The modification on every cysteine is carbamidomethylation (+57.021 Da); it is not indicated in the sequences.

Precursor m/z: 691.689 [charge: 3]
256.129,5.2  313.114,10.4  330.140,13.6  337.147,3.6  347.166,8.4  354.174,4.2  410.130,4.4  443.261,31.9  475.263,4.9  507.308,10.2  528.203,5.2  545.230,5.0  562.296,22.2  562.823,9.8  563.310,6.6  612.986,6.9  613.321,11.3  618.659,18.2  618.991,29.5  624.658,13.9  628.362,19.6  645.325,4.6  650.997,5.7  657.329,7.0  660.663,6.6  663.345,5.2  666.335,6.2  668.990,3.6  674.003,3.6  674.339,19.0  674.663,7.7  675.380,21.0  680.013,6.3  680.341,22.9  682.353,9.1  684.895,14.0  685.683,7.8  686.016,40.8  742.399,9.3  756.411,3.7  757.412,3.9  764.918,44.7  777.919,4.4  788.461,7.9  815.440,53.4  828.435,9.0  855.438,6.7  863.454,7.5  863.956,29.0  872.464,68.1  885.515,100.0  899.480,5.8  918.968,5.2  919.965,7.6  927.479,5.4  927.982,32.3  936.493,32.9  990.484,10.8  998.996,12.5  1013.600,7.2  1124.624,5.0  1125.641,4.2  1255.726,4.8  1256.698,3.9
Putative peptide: SNQNTCLNQKPIISKGDR (firm)
PTMs: only the fixed ones; Elemental formula: C84H145N29O30S; Bond coverage: 13 of 17; Taxon: Myxococcus xanthus; Precursor neutral mass: 2072.045 Da; Order not shown by the fragments: S1-N2, N8-Q9, G16-R18
Annotated peaks:
313.114	b3-NH3
330.140	b3
347.166	y3
443.261	y8^2
475.263	y4
507.308	y9^2
528.203	b5-NH3
545.230	b5
562.296	y5
562.823	y10-NH3^2
628.362	y11^2
675.380	y6
684.895	y12^2
685.683	precursor-H2O^3
686.016	precursor-NH3^3
756.411	y13-NH3^2
764.918	y13^2
788.461	y7
815.440	y14^2
855.438	b15-NH3^2
863.454	y15-H2O^2
863.956	b15^2
872.464	y15^2
885.515	y8
927.479	y16-H2O^2
927.982	y16-NH3^2
936.493	y16^2
1013.600	y9
1124.624	y10-NH3
1255.726	y11

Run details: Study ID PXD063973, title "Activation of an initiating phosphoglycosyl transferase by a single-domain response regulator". Sample species: Myxococcus xanthus DK 1622. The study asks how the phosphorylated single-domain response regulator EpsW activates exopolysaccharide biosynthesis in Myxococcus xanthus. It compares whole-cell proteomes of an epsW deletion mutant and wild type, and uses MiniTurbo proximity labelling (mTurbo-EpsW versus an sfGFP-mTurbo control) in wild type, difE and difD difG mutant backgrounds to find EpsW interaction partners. Conditions of this sample: strain: DK1622 background; material: cells. Protease: trypsin. The fragmentation method was HCD, and the measurements were made on Orbitrap Exploris 480.